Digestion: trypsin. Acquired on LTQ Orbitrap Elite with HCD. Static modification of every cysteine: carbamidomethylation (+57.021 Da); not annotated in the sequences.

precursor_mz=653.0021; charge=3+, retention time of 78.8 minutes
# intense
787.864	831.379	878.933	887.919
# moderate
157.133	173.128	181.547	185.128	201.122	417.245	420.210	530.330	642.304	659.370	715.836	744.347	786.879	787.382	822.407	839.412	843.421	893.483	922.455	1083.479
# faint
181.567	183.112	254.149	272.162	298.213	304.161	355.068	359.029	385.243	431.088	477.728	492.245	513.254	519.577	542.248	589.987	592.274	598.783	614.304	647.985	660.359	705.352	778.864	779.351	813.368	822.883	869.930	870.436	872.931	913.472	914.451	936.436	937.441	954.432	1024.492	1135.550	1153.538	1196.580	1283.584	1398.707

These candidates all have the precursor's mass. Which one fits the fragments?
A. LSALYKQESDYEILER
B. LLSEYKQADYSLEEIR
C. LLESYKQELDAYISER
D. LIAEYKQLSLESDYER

A
Match counts for b and y ions: 15 for A, 5 for B, 2 for C and 3 for D.

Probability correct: 0.99
Interpreted peaks:
ion	m/z
y2	304.161
y3	417.245
y4	530.330
y5	659.370
y8	1024.492
y9	1153.538
y11^2+	705.352
y12^2+	786.879
y13^2+	843.421
y14^2+	878.933
y15^2+	922.455
b2	201.122
b3	272.162
b4	385.243
b10	1135.550
y14-H2O^2+	869.930
y14-NH3^2+	870.436
b2-H2O	183.112
b3-H2O	254.149
a2	173.128
y12^2+ isotope	787.382